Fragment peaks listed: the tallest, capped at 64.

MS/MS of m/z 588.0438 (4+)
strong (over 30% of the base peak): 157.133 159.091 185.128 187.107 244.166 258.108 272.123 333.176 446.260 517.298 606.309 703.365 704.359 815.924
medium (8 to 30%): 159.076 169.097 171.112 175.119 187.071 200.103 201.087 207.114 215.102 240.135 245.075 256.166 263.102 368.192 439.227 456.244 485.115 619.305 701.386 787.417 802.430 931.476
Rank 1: ALAEAYPAAQAVFDEVDAALGEK (probable)
PTMs: none
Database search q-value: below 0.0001
Neutral mass: 2348.146 Da
Residues the ladder does not order: A1-L2, E4-A5, P7-D14, D17-A18, G21-K23
Assigned peaks: 703.37 -> y7, 157.13 -> a2, 333.18 -> y3, 446.26 -> y4, 517.30 -> y5, 185.13 -> b2, 272.12 -> int(AEA), 258.11 -> int(DAA), 619.31 -> b6, 368.19 -> int(PAAQ), 802.43 -> y8, 439.23 -> int(PAAQA), 931.48 -> y9, 456.24 -> b5, 256.17 -> b3, 240.14 -> int(PAA)

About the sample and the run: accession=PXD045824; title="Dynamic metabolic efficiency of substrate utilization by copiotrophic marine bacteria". The study's record names Alteromonas macleodii and Ruegeria pomeroyi DSS-3. Protease for the digest: trypsin. Spectrometer: Orbitrap Fusion.